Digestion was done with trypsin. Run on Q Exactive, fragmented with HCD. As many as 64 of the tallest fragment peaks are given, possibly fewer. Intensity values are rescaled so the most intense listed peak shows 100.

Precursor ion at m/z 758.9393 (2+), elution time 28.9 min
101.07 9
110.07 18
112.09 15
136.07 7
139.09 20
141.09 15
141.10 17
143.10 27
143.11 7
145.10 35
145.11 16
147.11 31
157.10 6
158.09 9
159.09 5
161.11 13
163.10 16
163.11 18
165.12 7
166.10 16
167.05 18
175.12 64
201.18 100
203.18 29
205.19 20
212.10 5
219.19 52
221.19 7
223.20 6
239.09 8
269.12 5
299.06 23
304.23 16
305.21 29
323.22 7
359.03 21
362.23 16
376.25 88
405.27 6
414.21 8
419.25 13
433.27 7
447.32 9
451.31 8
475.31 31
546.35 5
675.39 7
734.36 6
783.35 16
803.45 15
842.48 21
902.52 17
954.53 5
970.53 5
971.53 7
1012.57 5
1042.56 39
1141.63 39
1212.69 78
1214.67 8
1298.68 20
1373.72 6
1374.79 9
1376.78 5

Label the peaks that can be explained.
101.07: imm Q
112.09: imm R-NH3
158.09: y1-NH3
175.12: y1
305.21: tag ion
376.25: b1
414.21: y3-NH3
447.32: a2
475.31: b2
546.35: b3
675.39: b4
803.45: b5
842.48: y7
902.52: b6
971.53: y8
1042.56: y9
1141.63: y10

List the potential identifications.
[+304.2054]-AVAEQVLAQQR (0.99)

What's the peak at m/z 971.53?
m/z 971.53 is assigned as y8, that is, the last 8 residues (EQVLAQQR), charge 1+.

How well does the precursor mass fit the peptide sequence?
m/z (calc) = 758.9411; error = -2.3 ppm.

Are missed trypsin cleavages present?
None.